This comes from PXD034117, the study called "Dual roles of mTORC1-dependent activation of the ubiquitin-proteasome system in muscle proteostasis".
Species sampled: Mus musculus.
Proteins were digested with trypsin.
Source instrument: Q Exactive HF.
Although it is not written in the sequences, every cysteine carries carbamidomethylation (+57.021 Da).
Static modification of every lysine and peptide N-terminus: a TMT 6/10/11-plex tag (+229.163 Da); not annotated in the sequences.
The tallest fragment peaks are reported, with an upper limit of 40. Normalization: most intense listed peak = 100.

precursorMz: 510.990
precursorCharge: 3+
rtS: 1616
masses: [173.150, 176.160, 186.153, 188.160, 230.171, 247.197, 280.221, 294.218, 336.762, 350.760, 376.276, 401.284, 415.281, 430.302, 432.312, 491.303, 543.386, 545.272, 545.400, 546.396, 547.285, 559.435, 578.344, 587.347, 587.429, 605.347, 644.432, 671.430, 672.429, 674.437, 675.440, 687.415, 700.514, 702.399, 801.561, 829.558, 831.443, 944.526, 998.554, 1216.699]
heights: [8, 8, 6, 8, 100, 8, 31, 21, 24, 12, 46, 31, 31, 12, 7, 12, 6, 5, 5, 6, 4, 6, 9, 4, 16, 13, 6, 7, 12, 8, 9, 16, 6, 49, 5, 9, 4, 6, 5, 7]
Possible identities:
* KLEPNDK (99%)
Elemental formula: C60[13C]12H122N13[15N]3O19 | Intensity explained: 58% | Backbone bonds with an ion: 6 of 6 | Observed mass: 1529.948 Da
Matched peaks: 230.171 is cleaved tag, 702.399 is y4, 376.276 is y1, 415.281 is b3++, 294.218 is b1++, 587.429 is b1, 605.347 is y3, 491.303 is y2, 350.760 is b2++, 829.558 is b3, 578.344 is b6++, 944.526 is y6, 559.435 is a1, 700.514 is b2, 801.561 is a3, 831.443 is y5